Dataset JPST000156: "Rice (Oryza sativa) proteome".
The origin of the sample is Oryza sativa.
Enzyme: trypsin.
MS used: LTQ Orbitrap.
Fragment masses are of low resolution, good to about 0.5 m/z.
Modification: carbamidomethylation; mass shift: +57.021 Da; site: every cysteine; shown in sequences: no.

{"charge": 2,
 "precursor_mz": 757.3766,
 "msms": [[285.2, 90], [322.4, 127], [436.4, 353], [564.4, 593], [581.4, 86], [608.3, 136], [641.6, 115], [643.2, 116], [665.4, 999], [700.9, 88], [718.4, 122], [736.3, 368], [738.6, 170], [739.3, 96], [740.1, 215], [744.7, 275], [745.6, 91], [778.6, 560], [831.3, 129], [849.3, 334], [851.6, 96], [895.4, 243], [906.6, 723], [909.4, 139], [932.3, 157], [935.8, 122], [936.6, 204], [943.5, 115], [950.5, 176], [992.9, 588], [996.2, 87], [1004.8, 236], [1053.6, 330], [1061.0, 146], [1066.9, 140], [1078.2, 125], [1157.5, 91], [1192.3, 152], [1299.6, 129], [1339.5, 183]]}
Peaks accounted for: y5 665.4, y7 906.6, y4 564.4, y6 778.6, b6 736.3, y3 436.4, b7 849.3, y8 1053.6, b11 1339.5, b8 950.5, b10 1192.3, b5 608.3, b7-H2O 831.3, y10 1299.6, y2 322.4, b6-H2O 718.4, y11^2+ 700.9
Putative peptide: ITDMFQLTQNFR, probability 0.99
Calculated mass: 1512.7395 Da
Share of listed intensity explained: 60%
Bonds covered: 10 of 11
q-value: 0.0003